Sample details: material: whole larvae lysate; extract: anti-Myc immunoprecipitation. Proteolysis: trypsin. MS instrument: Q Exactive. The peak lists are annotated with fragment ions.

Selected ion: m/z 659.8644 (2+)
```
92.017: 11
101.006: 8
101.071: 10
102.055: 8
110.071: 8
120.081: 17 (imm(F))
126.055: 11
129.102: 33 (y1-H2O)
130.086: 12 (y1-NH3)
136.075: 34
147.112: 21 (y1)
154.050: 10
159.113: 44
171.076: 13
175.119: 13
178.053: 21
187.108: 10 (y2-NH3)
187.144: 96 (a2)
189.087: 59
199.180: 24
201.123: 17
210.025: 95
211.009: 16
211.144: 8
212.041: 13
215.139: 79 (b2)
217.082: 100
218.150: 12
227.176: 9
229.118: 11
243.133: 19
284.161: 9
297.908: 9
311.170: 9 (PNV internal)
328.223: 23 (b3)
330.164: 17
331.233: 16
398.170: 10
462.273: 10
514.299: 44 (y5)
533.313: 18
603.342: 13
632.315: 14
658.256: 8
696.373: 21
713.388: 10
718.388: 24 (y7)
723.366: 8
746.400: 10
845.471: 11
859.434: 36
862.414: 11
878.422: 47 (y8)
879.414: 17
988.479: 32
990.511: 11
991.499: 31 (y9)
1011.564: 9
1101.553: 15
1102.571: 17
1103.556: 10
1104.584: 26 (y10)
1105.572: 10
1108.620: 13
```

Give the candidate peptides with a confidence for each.
TIIIC(cam)GFPNVGK - 99%
Further peaks fit a co-eluting peptide: SEIEYYAMLAK (2+, m/z 659.32): b2 217.082 | y2 218.150 | b3 330.164 | y3 331.233 | y4 462.273 | y5 533.313 | y6 696.373 | y7 859.434 | y8 988.479